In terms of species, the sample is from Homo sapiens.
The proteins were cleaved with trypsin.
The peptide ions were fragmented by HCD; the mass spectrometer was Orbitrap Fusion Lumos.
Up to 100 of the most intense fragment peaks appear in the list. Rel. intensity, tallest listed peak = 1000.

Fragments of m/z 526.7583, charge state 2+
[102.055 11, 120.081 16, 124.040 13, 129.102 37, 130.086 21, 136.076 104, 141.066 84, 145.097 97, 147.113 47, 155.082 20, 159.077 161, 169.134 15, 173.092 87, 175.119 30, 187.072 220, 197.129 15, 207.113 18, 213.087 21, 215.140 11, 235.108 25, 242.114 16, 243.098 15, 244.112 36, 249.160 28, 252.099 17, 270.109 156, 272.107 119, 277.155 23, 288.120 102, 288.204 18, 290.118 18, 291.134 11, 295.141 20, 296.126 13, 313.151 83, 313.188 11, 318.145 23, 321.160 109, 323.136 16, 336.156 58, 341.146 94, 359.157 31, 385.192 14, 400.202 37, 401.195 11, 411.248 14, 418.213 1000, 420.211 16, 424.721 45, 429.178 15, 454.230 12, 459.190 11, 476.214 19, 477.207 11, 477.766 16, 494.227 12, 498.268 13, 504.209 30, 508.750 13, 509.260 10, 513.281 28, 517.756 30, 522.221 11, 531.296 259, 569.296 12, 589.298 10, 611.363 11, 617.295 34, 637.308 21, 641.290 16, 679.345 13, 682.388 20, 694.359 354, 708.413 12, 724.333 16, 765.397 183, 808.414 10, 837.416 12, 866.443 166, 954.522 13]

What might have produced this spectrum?
1. GETAYLPC(pam)K (prob. 90%)

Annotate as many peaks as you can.
147.113 is y1 | 321.160 is y2 | 418.213 is y3 | 531.296 is y4 | 694.359 is y5 | 765.397 is y6 | 866.443 is y7 | 187.072 is b2 | 288.120 is b3 | 359.157 is b4 | 522.221 is b5 | 129.102 is y1-H2O | 130.086 is y1-NH3 | 400.202 is y3-H2O | 424.721 is y7-H2O++ | 270.109 is b3-H2O | 341.146 is b4-H2O | 504.209 is b5-H2O | 617.295 is b6-H2O | 159.077 is a2 | 494.227 is a5 | 517.756 is prec-H2O++ | 145.097 is int TA-CO | 155.082 is int TA-H2O | 173.092 is int TA | 207.113 is int AY-CO | 235.108 is int AY | 244.112 is int PC(pam)-CO | 249.160 is int YL-CO | 272.107 is int PC(pam) | 277.155 is int YL | 318.145 is int TAY-H2O | 336.156 is int TAY | 385.192 is int LPC(pam) | 102.055 is Imm-E | 136.076 is Imm-Y

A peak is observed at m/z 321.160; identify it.
Peak m/z 321.160 -> y2: the last 2 residues (CK), charge 1+.